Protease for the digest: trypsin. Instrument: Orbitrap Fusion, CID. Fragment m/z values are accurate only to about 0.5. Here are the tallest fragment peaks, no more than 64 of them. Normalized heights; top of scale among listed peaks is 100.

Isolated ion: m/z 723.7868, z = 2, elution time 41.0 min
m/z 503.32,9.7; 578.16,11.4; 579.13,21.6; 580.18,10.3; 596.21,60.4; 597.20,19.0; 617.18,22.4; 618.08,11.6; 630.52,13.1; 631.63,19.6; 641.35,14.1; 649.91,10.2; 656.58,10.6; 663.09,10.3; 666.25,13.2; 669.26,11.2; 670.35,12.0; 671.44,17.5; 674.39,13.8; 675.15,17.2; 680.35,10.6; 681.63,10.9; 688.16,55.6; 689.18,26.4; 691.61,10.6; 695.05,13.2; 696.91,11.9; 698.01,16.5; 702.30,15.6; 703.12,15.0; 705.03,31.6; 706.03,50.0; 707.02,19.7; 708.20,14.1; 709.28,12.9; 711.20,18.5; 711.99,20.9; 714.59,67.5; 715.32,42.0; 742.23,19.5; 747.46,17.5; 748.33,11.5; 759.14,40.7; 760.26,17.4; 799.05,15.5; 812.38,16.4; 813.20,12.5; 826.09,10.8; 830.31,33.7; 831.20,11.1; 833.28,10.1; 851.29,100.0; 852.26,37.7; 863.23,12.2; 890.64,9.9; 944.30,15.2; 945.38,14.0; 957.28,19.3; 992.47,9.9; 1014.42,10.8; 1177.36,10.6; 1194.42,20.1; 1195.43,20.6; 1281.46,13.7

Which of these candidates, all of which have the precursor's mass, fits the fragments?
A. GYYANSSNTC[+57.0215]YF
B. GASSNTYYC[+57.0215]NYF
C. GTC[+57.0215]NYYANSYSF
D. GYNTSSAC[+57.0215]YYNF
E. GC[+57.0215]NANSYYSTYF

C, i.e. GTC[+57.0215]NYYANSYSF. Number of matched b and y ions: 3 for A, 2 for B, 11 for C, 2 for D and 2 for E.

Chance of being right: 99%
Fragment assignments: [(503.32, "y4"), (617.18, "y5"), (688.16, "y6"), (851.29, "y7"), (1014.42, "y8"), (596.21, "b5"), (759.14, "b6"), (830.31, "b7"), (944.30, "b8"), (1194.42, "b10"), (1281.46, "b11"), (578.16, "b5-H2O"), (579.13, "b5-NH3"), (742.23, "b6-NH3"), (1177.36, "b10-NH3"), (714.59, "precursor-H2O++"), (580.18, "b5-NH3 13C"), (597.20, "b5 13C"), (618.08, "y5 13C"), (689.18, "y6 13C"), (760.26, "b6 13C"), (831.20, "b7 13C"), (852.26, "y7 13C")]